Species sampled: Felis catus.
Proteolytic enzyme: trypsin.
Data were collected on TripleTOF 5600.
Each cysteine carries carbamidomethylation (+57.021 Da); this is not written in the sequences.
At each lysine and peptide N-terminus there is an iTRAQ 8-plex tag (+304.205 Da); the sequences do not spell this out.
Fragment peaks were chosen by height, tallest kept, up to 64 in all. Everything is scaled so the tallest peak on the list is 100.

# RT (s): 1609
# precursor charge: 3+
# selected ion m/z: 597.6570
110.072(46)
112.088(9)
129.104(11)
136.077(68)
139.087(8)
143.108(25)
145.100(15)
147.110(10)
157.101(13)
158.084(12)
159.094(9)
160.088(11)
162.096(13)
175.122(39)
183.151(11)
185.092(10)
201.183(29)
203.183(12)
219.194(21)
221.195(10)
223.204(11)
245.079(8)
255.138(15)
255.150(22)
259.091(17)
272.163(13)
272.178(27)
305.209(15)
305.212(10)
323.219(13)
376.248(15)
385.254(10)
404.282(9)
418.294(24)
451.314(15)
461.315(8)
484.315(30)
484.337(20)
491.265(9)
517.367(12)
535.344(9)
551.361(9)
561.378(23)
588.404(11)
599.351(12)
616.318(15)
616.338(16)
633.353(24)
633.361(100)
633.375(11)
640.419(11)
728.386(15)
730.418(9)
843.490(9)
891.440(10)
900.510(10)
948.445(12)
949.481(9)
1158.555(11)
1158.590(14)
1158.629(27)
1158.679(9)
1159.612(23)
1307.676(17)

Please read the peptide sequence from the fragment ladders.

Neutral precursor mass: 1789.949 Da, from m/z 597.6570 at charge 3+.

The y ladder begins at 19.018 (water plus a proton) and is read from the C-terminus:
y1 175.122: +156.104 = R
y3 385.254: +210.132 = possibly L/I + P
y4 484.315: +99.061 = V
y5 599.351: +115.036 = D
y6 728.386: +129.035 = E
y7 891.440: +163.054 = Y
End of the y ladder to MH+: 899.52 = an unresolved gap

With a proton (1.007) as the starting point, the b ladder from the N-terminus reads:
b1 461.315: +460.308 = R with the terminal +304.21
b3 633.361: +172.046 = possibly D + G
b4 730.418: +97.057 = P
b5 843.490: +113.072 = L/I
b6 900.510: +57.020 = G

So far the sequence reads R[172.046]PLGYEDV[210.132]R, with masses in place of the unread parts. I and L are not distinguished.

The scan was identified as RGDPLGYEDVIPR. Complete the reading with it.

- GD: calculated 172.048, observed 172.046
- IP: calculated 210.137, observed 210.132
Its calculated mass is 1789.963 Da, and the precursor gives 1789.949.

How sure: 0.99
What each peak is: imm(R-NH3) 112.088, imm(Y) 136.077, y1 175.122, y2-NH3 255.150, cleaved tag 305.212, y3 385.254, b1 461.315, y4 484.315, y5 599.351, b3-NH3 616.338, b3 633.361, y6 728.386, b4 730.418, b5 843.490, y7 891.440, b6 900.510, y10 1158.629, b9 1307.676